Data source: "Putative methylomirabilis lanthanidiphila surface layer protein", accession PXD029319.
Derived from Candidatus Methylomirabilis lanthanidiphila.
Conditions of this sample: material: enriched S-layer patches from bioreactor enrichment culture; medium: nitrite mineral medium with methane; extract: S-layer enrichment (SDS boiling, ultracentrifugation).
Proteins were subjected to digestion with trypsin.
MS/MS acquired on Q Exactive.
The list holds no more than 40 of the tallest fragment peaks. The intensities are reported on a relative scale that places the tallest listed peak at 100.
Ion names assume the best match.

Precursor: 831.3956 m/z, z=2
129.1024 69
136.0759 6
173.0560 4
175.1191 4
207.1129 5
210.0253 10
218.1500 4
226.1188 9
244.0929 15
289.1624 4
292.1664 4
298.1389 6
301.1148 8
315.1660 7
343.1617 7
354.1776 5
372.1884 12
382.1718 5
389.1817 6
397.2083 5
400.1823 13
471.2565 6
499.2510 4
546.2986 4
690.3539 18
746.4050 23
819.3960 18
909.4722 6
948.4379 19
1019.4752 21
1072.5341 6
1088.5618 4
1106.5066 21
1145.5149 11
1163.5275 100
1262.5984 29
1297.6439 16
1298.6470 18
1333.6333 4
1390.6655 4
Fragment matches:
mz,ion
175.1191,y1
289.1624,y2
546.2986,y5
690.3539,y7
819.3960,y8
948.4379,y9
1019.4752,y10
1106.5066,y11
1163.5275,y12
1262.5984,y13
1333.6333,y14
1390.6655,y15
400.1823,b5
499.2510,b6
1145.5149,y12-H2O
382.1718,b5-H2O
129.1024,a2
372.1884,a5
471.2565,a6
173.0560,N[Deamidated]G internal
244.0929,N[Deamidated]GA internal
315.1660,SIN internal
343.1617,VN[Deamidated]GA internal
Potential peptides:
1. GVN[Deamidated]GAVGSAEEGSGSINR, 0.95
Modifications: deamidation on N3
Chemical formula: C65H108N22O29
Mass error: +6.9 ppm
Intensity explained: 74%
Bond coverage: 12 of 17
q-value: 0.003
Source protein: Uncharacterized protein (MELA_02082, A0A564ZLG0)
Position in protein: 91-108
Organism: Candidatus Methylomirabilis
Residues the ladder does not order: G1-N3, G12-S13, G14-I16